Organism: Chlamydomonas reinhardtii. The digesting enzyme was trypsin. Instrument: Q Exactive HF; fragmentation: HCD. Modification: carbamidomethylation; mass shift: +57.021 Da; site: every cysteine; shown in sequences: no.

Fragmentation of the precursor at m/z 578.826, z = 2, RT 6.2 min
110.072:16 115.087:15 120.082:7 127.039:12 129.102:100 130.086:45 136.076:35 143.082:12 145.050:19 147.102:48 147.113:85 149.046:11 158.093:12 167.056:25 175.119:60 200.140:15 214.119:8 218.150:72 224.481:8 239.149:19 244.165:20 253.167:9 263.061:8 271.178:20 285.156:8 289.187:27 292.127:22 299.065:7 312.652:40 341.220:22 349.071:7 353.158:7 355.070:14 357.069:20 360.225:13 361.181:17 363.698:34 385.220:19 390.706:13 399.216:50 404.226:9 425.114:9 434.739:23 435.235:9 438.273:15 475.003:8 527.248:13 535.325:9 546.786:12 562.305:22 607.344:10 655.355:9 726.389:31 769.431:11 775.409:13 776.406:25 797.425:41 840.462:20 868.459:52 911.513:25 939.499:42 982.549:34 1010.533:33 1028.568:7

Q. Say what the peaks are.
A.
147.113 y(1) +K
218.150 y(2) +A
289.187 y(3) +A
360.225 y(4) +A
385.220 b(3) +LRD
655.355 b(6) +QAA
726.389 b(7) +A
363.698 b(7)(2+)
797.425 b(8) +A
399.216 b(8)(2+)
868.459 b(9) +A
434.739 b(9)(2+)
939.499 b(10) +A
1010.533 b(11) +A
129.102 y(1)-18
130.086 y(1)-17
200.140 y(2)-18
271.178 y(3)-18
253.167 b(2)-17
390.706 b(8)-17(2+)
769.431 a(8)
982.549 a(11)
115.087 int. AA-28
143.082 int. AA
214.119 int. AAA
285.156 int. AAAA

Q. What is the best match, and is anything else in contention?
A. LRDQAAAAAAAK [0.99]